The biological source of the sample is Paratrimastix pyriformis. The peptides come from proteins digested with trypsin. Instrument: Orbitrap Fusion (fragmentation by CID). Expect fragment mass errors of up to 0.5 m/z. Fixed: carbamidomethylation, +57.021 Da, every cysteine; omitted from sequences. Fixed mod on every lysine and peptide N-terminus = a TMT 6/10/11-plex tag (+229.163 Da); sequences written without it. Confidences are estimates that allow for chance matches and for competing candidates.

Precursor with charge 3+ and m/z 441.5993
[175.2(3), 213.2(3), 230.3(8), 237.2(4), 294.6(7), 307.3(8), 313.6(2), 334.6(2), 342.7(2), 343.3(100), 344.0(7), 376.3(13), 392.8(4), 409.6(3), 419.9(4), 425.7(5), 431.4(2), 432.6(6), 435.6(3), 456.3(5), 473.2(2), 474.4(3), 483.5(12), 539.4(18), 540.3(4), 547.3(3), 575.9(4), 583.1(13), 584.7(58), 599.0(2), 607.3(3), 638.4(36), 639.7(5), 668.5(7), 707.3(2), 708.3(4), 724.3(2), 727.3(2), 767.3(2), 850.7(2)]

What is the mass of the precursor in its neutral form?
It is 1321.776 Da, since (m/z − 1.00728) × 3 gives that value.

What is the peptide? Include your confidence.
SRPDVYK (95%)

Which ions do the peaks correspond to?
376.3 = y1 | 539.4 = y2 | 638.4 = y3 | 473.2 = b2 | 343.3 = b4++ | 392.8 = b5++ | 474.4 = b6++ | 456.3 = b2-NH3 | 540.3 = y2 iso1

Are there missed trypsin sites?
Missed sites: 0.

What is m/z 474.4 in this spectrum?
The peak at m/z 474.4 is the ion b6++, which here means the first 6 residues (SRPDVY), charge 2+.

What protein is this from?
Nascent polypeptide-associated complex subunit alpha (PAPYR_5623, A0ABQ8UHE0), residues 94 to 100.